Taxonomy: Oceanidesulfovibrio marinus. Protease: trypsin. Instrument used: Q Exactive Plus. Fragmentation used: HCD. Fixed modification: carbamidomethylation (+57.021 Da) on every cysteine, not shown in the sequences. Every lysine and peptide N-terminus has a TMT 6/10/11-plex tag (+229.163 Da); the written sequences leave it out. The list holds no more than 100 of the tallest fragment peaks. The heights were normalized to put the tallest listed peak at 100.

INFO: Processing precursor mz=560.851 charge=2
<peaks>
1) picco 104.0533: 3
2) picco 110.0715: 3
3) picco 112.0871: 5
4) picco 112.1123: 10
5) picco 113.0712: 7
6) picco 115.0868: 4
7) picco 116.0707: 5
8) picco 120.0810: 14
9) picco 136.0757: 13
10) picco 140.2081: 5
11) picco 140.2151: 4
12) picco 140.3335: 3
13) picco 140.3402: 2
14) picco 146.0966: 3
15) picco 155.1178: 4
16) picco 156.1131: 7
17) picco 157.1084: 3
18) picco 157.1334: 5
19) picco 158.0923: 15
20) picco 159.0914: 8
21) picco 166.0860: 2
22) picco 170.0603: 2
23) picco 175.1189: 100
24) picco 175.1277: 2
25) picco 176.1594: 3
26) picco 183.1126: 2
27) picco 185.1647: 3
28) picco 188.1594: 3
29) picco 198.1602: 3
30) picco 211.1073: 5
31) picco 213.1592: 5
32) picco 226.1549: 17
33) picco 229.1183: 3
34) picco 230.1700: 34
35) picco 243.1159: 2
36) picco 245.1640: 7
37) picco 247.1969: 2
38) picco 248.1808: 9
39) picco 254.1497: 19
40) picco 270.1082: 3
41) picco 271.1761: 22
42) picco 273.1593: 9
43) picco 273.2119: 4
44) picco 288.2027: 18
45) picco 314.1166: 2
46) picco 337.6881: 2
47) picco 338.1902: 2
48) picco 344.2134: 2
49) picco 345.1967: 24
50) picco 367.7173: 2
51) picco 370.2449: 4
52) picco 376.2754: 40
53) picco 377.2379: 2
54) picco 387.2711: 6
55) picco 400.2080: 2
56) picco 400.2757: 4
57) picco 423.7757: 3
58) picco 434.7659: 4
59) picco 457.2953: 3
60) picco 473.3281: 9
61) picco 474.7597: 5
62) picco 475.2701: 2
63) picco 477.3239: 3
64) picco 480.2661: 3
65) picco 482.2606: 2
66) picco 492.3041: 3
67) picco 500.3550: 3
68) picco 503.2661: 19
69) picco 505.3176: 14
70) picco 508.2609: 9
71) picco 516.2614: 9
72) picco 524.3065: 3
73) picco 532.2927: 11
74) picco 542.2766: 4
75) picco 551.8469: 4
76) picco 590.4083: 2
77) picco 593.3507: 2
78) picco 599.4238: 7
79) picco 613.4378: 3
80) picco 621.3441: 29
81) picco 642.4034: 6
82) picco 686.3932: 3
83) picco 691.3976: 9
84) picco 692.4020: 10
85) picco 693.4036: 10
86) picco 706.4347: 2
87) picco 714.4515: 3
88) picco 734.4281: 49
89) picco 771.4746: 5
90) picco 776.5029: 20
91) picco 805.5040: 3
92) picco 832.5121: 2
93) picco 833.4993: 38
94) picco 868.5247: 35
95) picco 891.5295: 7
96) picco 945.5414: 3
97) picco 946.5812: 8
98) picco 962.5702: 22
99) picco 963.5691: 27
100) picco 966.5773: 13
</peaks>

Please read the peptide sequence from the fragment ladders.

For precursor m/z 560.851 and charge 2+: neutral mass 1119.687 Da.

Take water plus a proton (19.018) as the start and read the y series from the C-terminus:
y1 175.1189: +156.1011 = R
y2 288.2027: +113.0838 = L/I
y3 387.2711: +99.0684 = V
y4 500.3550: +113.0839 = L/I
y5 613.4378: +113.0828 = L/I
y6 776.5029: +163.0651 = Y
Delta (MH+ - last y): 344.19 = D with the terminal +229.16

Here is the b series, read from the N-terminus and starting from a proton (1.007):
b1 345.1967: +344.1894 = D with the terminal +229.16
b2 508.2609: +163.0642 = Y
b3 621.3441: +113.0832 = L/I
b4 734.4281: +113.0840 = L/I
b5 833.4993: +99.0712 = V
b6 946.5812: +113.0819 = L/I
What remains between the final b ion and the whole peptide (MH+, less water)? 156.10 = R

Peptide matched to the spectrum: DYLLVLR, computed mass 1119.685 Da. The ladders do not distinguish L from I.

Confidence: 99%
Fragment ions:
ion	m/z
y1	175.1189
b4	734.4281
b5	833.4993
tag ion	230.1700
b3	621.3441
b1	345.1967
y2-NH3	271.1761
y6	776.5029
y2	288.2027
y1-NH3	158.0923
imm. Y	136.0757
b2	508.2609
b6	946.5812
y3	387.2711
imm. R-NH3	112.0871
precursor-H2O++	551.8469
y3-NH3	370.2449
y1-H2O	157.1084
a2	480.2661
y4	500.3550
y5	613.4378
a5	805.5040
a4	706.4347
a3	593.3507